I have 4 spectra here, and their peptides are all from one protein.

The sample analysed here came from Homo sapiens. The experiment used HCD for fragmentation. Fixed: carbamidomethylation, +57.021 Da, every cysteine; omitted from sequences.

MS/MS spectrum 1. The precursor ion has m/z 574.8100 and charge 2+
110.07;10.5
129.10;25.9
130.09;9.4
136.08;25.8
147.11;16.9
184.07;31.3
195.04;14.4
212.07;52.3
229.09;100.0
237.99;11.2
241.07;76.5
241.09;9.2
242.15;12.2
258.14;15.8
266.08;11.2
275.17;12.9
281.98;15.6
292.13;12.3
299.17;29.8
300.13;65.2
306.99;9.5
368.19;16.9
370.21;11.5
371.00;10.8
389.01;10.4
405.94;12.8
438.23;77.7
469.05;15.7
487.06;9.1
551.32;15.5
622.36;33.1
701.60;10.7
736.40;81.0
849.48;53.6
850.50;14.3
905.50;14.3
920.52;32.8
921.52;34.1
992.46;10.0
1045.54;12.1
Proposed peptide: NNALNAIYQK (90%)
Marked peaks: 147.11 (y1); 275.17 (y2); 438.23 (y3); 551.32 (y4); 622.36 (y5); 736.40 (y6); 849.48 (y7); 920.52 (y8); 229.09 (b2); 300.13 (b3); 129.10 (y1-H2O); 130.09 (y1-NH3); 258.14 (y2-NH3); 212.07 (b2-NH3); 292.13 (int YQ); 299.17 (int NAL); 370.21 (int ALNA); 136.08 (Imm-Y); 921.52 (y8 isotope)

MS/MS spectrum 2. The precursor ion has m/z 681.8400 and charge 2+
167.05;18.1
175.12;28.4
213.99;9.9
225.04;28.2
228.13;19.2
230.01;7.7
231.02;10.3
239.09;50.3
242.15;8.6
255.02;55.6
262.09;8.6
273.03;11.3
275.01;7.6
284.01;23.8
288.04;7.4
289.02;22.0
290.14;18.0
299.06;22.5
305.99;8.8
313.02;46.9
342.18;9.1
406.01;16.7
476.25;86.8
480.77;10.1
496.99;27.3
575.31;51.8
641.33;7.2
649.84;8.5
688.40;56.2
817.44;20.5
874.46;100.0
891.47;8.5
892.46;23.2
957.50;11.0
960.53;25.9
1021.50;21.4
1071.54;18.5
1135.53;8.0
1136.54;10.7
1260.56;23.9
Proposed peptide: INNM(+15.99)GELVSVDR (99%)
Marked peaks: 175.12 (y1); 290.14 (y2); 476.25 (y4); 575.31 (y5); 688.40 (y6); 817.44 (y7); 874.46 (y8); 1021.50 (y9); 1135.53 (y10); 228.13 (b2); 342.18 (b3); 957.50 (y9-CH4SO); 1071.54 (y10-CH4SO); 649.84 (parent-CH4SO 2+); 262.09 (int NM(+15.99)); 1136.54 (y10 isotope)

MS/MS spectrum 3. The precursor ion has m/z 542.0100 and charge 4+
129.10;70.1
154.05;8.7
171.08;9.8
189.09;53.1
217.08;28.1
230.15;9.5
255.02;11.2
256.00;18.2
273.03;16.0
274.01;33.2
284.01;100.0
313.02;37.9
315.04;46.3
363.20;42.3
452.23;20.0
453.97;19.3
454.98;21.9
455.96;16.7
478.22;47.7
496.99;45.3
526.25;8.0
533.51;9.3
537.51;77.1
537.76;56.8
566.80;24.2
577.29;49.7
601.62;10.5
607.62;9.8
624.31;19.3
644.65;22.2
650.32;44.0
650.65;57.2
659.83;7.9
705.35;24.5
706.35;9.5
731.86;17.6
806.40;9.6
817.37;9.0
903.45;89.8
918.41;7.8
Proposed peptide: SEKDKDGSADTKPTQVDTSR (99%)
Marked peaks: 363.20 (y3); 478.22 (y4); 577.29 (y5); 705.35 (y6); 806.40 (y7); 903.45 (y8); 452.23 (y8 2+); 566.80 (y10 2+); 624.31 (y11 2+); 659.83 (y12 2+); 731.86 (y14 2+); 607.62 (y17 3+); 650.32 (y18 3+); 217.08 (b2); 918.41 (b9); 601.62 (b17 3+); 189.09 (a2); 537.51 (parent-H2O 4+); 537.76 (parent-NH3 4+); 230.15 (int TK); 650.65 (y18 3+ isotope)

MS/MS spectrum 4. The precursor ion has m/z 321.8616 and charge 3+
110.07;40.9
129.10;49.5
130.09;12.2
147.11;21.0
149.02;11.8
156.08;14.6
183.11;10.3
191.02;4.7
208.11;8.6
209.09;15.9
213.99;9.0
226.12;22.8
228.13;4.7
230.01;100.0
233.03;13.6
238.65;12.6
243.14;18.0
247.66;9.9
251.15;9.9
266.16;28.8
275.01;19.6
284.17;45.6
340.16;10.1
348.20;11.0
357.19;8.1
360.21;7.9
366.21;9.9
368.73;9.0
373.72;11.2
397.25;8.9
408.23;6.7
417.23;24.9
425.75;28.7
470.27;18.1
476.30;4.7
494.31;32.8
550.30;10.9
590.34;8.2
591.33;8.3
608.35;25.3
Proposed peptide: LNKNPIHK (99%)
Marked peaks: 147.11 (y1); 284.17 (y2); 397.25 (y3); 494.31 (y4); 247.66 (y4 2+); 608.35 (y5); 368.73 (y6 2+); 425.75 (y7 2+); 228.13 (b2); 470.27 (b4); 129.10 (y1-H2O); 130.09 (y1-NH3); 266.16 (y2-H2O); 476.30 (y4-H2O); 591.33 (y5-NH3); 360.21 (y6-NH3 2+); 417.23 (y7-NH3 2+); 550.30 (b5-NH3); 243.14 (int NK); 251.15 (int IH); 348.20 (int PIH); 357.19 (int NKN); 110.07 (Imm-H)

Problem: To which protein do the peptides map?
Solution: Leucine-rich repeat neuronal protein 1 (LRRN1, Q6UXK5).

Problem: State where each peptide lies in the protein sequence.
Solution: LNKNPIHK (270-277), INNMGELVSVDR (294-305), NNALNAIYQK (346-355), SEKDKDGSADTKPTQVDTSR (692-711).

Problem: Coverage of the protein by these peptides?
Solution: Together they cover 50 out of 716 residues (7%).